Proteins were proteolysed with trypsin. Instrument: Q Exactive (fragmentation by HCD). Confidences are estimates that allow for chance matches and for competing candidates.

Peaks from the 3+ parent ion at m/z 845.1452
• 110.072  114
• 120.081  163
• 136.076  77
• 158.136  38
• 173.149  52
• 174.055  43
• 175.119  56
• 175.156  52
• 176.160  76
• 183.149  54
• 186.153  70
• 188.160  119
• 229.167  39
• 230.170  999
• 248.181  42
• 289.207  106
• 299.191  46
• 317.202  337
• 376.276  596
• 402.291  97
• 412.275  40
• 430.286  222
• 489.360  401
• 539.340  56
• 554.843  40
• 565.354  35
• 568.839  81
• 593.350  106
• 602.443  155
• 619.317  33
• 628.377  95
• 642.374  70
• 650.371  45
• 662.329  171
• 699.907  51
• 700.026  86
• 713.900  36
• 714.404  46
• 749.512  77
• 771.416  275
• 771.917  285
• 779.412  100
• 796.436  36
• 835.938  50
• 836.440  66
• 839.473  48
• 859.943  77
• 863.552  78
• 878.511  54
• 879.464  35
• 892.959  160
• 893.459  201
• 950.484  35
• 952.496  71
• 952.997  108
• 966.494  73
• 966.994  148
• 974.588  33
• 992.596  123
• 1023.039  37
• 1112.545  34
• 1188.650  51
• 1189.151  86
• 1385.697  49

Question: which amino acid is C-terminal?
It is lysine (K).

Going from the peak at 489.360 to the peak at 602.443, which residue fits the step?
A gap of 113.083 fits leucine or isoleucine (L/I), residue mass 113.084.

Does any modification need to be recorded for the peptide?
Yes, specifically a TMT 6/10/11-plex tag on the N-terminus, a TMT 6/10/11-plex tag on K6, methylation on E8 and a TMT 6/10/11-plex tag on K15.

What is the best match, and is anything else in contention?
[+229.1629]-SIYGEK[+229.1629]FE[+14.0157]DENFILK[+229.1629]
Reliability: 0.85
Competing matches: none of these, probability 0.15

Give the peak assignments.
120.08 -> imm F, 136.08 -> imm Y, 230.17 -> whole tag, 289.21 -> a1, 317.20 -> b1, 376.28 -> y1, 402.29 -> a2, 412.28 -> b2-H2O, 430.29 -> b2, 489.36 -> y2, 565.35 -> a3, 568.84 -> b6++, 593.35 -> b3, 602.44 -> y3, 642.37 -> b7++, 650.37 -> b4, 713.90 -> b8++, 714.40 -> b8++ iso1, 749.51 -> y4, 771.42 -> b9++, 771.92 -> b9++ iso1, 779.41 -> b5, 835.94 -> b10++, 836.44 -> b10++ iso1, 839.47 -> precursor-NH3+++, 863.55 -> y5, 892.96 -> b11++, 893.46 -> b11++ iso1, 966.49 -> b12++, 966.99 -> b12++ iso1, 974.59 -> y6-H2O, 992.60 -> y6, 1023.04 -> b13++

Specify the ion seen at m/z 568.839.
m/z 568.839, ion b6++, the first 6 residues (SIYGEK), charge 2+.

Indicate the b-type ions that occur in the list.
b1, b2, b3, b4, b5, b6, b7, b8, b9, b10, b11, b12 and b13.